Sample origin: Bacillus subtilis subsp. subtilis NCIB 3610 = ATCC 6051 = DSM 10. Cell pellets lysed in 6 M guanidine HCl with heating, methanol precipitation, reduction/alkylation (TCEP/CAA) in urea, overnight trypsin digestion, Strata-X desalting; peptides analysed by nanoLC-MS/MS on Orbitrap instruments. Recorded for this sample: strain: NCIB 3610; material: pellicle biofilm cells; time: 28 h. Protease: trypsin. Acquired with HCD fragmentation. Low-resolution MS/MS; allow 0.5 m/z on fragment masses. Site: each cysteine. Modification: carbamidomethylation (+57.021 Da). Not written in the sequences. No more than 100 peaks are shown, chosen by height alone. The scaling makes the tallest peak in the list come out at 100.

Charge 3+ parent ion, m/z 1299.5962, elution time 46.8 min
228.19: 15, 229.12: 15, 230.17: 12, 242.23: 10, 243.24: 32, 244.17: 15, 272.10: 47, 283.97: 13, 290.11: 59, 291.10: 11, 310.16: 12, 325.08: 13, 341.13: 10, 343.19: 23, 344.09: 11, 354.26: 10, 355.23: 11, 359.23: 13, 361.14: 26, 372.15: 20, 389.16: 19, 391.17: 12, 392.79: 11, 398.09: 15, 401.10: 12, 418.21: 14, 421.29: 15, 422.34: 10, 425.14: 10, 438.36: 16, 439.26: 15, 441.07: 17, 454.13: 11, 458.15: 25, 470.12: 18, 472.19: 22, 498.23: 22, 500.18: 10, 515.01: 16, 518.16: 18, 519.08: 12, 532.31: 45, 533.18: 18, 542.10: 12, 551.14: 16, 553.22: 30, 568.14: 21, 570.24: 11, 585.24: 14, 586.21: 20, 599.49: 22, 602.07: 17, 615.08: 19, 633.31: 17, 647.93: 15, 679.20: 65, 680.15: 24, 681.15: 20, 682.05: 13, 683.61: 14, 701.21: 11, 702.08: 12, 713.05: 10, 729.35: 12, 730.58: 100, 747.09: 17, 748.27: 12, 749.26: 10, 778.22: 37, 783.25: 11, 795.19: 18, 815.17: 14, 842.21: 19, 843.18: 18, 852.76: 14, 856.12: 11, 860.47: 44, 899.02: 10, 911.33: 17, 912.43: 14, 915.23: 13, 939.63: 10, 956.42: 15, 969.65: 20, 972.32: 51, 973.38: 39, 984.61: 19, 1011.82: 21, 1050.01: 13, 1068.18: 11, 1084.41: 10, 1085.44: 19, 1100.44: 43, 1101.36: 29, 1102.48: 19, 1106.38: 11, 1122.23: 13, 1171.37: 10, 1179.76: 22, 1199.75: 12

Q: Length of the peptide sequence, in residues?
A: 33 residues long.

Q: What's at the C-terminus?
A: Arginine, i.e. R.

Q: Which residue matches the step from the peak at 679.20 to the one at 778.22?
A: The residue mass of valine (V) is 99.07, which matches the gap of 99.02.

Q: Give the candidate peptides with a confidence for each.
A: SSDVEDNINQPVIQDQFTYDEPYVQGHVFNNER, probability 0.99

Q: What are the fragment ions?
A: 418.21 is y3+, 532.31 is y4+, 679.20 is y5+, 778.22 is y6+, 915.23 is y7+, 972.32 is y8+, 1100.44 is y9+, 730.58 is y12++, 984.61 is y16++, 1122.23 is y18++, 1179.76 is y19++, 290.11 is b3+, 389.16 is b4+, 518.16 is b5+, 633.31 is b6+, 747.09 is b7+, 860.47 is b8+, 272.10 is b3-H2O+, 1084.41 is b10-H2O+, 956.42 is b9-H2O+ or b17-H2O++, 533.18 is y4+ 13C, 680.15 is y5+ 13C, 973.38 is y8+ 13C, 1101.36 is y9+ 13C

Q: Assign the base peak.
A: m/z 730.58: y12++, the last 12 residues (PYVQGHVFNNER), charge 2+.

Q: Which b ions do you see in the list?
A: b3, b4, b5, b6, b7 and b8.

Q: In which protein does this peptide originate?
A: Polyketide synthase PksR (pksR, O31784), residues 1124 to 1156.

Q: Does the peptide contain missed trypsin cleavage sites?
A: Missed sites: 0.